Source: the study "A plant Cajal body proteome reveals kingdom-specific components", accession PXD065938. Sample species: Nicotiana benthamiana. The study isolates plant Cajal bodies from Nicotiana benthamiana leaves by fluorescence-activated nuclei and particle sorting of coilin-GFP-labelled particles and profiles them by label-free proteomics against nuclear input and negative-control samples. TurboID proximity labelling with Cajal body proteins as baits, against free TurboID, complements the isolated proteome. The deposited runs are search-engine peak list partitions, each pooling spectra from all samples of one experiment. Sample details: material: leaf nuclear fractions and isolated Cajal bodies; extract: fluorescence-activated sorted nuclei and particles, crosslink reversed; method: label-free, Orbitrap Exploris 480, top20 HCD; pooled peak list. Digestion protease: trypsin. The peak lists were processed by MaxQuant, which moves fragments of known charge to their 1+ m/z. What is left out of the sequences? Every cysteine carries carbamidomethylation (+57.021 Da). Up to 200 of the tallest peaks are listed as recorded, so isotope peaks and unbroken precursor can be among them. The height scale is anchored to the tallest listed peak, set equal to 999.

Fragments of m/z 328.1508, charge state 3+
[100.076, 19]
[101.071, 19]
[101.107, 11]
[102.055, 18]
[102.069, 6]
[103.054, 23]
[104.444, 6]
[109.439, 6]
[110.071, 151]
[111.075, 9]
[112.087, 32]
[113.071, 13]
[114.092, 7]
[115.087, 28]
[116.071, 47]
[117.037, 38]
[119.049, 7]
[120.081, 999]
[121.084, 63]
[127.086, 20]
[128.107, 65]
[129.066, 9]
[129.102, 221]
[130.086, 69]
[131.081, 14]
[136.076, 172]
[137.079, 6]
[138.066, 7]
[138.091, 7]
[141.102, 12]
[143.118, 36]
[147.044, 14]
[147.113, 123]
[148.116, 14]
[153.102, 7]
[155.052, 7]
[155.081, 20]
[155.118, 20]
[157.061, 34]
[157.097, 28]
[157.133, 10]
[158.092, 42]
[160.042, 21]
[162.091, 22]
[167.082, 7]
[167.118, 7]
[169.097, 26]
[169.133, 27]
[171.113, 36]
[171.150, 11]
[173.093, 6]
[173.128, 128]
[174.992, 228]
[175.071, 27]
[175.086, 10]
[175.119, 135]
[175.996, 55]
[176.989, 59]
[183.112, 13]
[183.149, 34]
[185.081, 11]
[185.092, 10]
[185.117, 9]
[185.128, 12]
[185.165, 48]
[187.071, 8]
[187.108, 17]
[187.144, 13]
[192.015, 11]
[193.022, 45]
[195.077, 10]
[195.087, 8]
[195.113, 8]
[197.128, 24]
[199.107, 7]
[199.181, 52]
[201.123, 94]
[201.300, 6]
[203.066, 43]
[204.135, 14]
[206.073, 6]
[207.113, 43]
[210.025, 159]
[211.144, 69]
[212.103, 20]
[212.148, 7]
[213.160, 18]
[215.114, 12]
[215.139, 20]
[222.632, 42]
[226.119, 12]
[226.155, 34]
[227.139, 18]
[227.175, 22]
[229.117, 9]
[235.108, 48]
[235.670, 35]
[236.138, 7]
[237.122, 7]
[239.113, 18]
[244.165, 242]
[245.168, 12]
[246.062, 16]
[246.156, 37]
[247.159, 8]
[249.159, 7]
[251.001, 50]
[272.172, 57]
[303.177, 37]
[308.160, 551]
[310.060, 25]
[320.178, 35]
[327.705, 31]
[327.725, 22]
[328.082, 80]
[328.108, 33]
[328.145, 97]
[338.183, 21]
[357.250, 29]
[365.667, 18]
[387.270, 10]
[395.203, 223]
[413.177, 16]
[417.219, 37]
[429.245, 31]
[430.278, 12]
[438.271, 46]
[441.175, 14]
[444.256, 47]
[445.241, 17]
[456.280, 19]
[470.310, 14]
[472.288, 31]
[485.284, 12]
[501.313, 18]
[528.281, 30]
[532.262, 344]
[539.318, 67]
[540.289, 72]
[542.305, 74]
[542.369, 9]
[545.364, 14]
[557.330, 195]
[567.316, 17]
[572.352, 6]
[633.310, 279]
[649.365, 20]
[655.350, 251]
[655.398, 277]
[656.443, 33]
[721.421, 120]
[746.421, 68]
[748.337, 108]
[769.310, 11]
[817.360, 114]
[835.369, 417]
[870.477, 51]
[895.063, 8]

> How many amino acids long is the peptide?
8 amino acid residues.

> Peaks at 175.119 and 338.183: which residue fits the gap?
Subtraction gives 163.064, which matches the residue mass of tyrosine (Y) (163.063).

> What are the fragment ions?
120.081 F immonium, 835.369 y7, 532.262 y4, 633.310 y5, 395.203 y3, 136.076 Y immonium, 110.071 H immonium, 175.119 y1, 817.360 y7-18, 748.337 y6, 121.084 F immonium M+1, 235.108 b2, 207.113 a2, 158.092 y1-17, 112.087 R-17 immonium, 338.183 y2, 365.667 y6-18^2, 441.175 internal SDTH, 111.075 H immonium M+1, 137.079 Y immonium M+1

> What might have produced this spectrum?
FSDTHGYR
Chance of being right: 99%

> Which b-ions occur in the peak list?
b2.

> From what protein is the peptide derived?
WAS/WASL-interacting protein family member 1 isoform X1 (LOC104222696, A0A1U7W4Y9, Nicotiana sylvestris), residues 54 to 61 (other genes whose proteins hold it: 1).